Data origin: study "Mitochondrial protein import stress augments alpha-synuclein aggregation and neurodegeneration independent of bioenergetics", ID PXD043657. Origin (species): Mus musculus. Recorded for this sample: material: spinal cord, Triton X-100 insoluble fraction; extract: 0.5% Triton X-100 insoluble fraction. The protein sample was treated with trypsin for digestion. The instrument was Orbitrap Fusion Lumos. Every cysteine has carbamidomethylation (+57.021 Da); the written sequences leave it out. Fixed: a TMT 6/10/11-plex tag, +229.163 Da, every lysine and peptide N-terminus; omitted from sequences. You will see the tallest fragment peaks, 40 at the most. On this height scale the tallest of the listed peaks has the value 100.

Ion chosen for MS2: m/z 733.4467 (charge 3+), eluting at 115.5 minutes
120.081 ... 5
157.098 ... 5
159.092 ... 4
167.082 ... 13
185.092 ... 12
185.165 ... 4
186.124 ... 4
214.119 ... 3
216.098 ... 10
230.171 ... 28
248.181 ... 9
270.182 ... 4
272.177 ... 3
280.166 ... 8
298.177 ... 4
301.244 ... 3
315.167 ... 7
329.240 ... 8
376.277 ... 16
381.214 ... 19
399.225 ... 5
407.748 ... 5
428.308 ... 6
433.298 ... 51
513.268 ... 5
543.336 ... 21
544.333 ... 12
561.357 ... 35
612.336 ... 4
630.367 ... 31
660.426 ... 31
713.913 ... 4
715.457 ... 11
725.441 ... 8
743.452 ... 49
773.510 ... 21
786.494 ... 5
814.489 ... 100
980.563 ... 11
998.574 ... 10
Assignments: y1 +K at 376.277; y2 +G at 433.298; y3 +Q at 561.357; y4 +V at 660.426; y5 +L at 773.510; y8^2 +TNV at 544.333; b1 +V at 329.240; b2 +V at 428.308; b3 +D at 543.336; b4 +S at 630.367; b5 +L at 743.452; b6 +A at 814.489; b8 +PS at 998.574; b5-H2O at 725.441; b8-H2O at 980.563; a1 at 301.244; a5 at 715.457; a6 at 786.494; internal PS-CO at 157.098; internal PS-H2O at 167.082; internal PS at 185.092; internal NV-CO at 186.124; internal NV at 214.119; internal TN at 216.098; internal PSI-H2O at 280.166; internal PSI at 298.177; internal TNV at 315.167; internal PSIT at 399.225; internal PSITN at 513.268; internal PSITNV at 612.336; whole tag at 230.171
Interpretation: VVDSLAPSITNVLVQGK 0.99
Monoisotopic mass: 2197.3088 Da | Mass error: +4.3 ppm | Matched intensity: 91% | Backbone bonds with an ion: 13 of 16 | Protein match: Phosphorylase b kinase regulatory subunit beta (Phkb, Q7TSH2) | Residues: 784-800 | Order not shown by the fragments: P7-S8, T10-V12